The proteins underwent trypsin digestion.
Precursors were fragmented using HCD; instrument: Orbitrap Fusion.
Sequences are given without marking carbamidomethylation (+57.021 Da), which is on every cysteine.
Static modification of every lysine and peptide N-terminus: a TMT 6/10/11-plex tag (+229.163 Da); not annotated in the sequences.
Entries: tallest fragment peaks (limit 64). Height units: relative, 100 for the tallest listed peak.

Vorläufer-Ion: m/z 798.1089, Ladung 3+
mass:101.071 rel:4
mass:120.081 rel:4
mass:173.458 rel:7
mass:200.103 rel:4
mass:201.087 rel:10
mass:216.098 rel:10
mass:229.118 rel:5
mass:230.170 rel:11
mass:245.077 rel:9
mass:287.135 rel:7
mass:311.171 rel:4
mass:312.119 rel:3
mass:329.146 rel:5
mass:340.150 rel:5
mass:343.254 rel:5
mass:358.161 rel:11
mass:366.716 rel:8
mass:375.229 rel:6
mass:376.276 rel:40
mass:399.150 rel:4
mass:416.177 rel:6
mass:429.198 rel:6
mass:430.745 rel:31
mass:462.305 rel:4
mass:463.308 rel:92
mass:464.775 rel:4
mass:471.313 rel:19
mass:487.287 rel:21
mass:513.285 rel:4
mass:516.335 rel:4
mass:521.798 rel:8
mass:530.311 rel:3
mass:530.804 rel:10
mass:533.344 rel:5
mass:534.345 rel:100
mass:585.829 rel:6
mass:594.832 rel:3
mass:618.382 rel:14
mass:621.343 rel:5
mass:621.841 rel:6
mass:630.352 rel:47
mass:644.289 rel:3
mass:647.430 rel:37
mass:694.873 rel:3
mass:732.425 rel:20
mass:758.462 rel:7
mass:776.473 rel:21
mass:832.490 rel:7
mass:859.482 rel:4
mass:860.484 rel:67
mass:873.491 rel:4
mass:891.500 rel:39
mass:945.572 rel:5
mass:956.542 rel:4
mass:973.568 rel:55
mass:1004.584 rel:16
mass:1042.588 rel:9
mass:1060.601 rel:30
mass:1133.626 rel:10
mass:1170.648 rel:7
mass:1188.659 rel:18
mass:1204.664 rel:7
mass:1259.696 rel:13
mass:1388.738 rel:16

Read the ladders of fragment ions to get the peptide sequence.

Precursor m/z = 798.1089, charge = 3+, neutral mass = 2391.305 Da.

For the y series, read from the C-terminus and start from water plus a proton (19.018):
y1 376.276: +357.258 = K(+229.16)
y2 463.308: +87.032 = S
y3 534.345: +71.037 = A
y4 647.430: +113.085 = L/I
y5 776.473: +129.043 = E
y6 891.500: +115.027 = D
y7 1004.584: +113.084 = L/I
y8 1133.626: +129.042 = E
y9 1204.664: +71.038 = A
The last y ion falls 1187.65 short of MH+, which corresponds to a gap that this step does not resolve

b-ion ladder, read starting at the N-terminus, from a single proton (1.007):
b1 343.254: +342.247 = L/I with the terminal +229.16
b2 471.313: +128.059 = Q
b3 618.382: +147.069 = F
b4 732.425: +114.043 = N
b5 860.484: +128.059 = Q
b6 973.568: +113.084 = L/I
b7 1060.601: +87.033 = S
b8 1188.659: +128.058 = Q
b9 1259.696: +71.037 = A
b10 1388.738: +129.042 = E

Record: peptide LQFNQLSQAELDELASK, matched; mass 2391.305 Da, calculated. Telling L from I takes more than these masses.

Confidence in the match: near certain
Explained peaks:
534.35  y3
463.31  y2
860.48  b5
973.57  b6
376.28  y1
891.50  y6
647.43  y4
1060.60  b7
776.47  y5
732.43  b4
471.31  b2
1188.66  b8
1004.58  y7
1388.74  b10
618.38  b3
1259.70  b9
230.17  whole tag
358.16  internal-ELD
216.10  internal-SQ
1133.63  y8
201.09  internal-AE
245.08  internal-DE
1042.59  b7-H2O
1204.66  y9
758.46  y5-H2O
832.49  a5
1170.65  b8-H2O
287.14  internal-SQA
416.18  internal-SQAE
429.20  internal-AELD
329.15  internal-QAE
945.57  a6
343.25  b1
229.12  internal-LD
340.15  internal-ELD-H2O
516.34  y3-H2O
101.07  Q immonium
200.10  internal-QA
873.49  y6-H2O
956.54  b6-NH3
120.08  F immonium